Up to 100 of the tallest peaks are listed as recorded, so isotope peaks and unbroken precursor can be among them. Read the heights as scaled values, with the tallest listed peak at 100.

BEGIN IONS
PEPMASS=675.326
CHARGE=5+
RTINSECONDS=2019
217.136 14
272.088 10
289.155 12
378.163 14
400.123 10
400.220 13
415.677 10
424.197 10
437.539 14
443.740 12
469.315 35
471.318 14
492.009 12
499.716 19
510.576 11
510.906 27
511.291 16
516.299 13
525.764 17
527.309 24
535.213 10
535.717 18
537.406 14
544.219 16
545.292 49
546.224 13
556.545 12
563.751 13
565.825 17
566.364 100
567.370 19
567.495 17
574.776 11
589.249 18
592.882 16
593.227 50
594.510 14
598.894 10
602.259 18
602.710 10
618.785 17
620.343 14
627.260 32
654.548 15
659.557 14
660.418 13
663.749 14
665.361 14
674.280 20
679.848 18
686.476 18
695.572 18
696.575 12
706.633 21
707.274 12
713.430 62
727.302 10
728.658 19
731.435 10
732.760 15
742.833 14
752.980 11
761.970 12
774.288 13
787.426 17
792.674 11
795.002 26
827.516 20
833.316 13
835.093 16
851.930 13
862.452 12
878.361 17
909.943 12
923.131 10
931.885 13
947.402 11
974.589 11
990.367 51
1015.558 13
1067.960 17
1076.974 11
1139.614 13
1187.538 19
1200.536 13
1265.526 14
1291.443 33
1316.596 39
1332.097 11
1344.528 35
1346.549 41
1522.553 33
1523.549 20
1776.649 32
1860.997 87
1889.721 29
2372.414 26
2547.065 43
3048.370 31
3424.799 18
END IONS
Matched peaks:
m/z 469.32: y4+
m/z 566.36: y5+ +P
m/z 713.43: y6+ +F
m/z 1861.00: y17+
m/z 415.68: b7++
m/z 990.37: b8+ +C(cam)
m/z 544.22: b9++ +P
m/z 1344.53: b11+ +PC(cam)
m/z 1776.65: b15+
m/z 592.88: b15+++
m/z 1889.72: b16+ +L
m/z 1200.54: b22++
m/z 2547.07: b23+ +F
m/z 535.21: b9-H2O++
m/z 663.75: b11-H2O++
m/z 1265.53: b23-NH3++
m/z 567.37: y5+ isotope
Shortlist:
1) SC(cam)DKTHTC(cam)PPC(cam)PAPELLGGPSVFLFPPKPK + a potassium ion in place of a proton (+37.956 Da) (site open) 40%

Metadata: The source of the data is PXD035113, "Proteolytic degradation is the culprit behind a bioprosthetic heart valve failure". The sample is from Homo sapiens. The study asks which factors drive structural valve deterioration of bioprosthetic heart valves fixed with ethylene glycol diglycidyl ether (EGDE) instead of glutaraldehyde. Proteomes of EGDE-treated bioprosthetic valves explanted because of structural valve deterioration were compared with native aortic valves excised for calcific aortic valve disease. enzyme=trypsin. Analysis was carried out on maXis.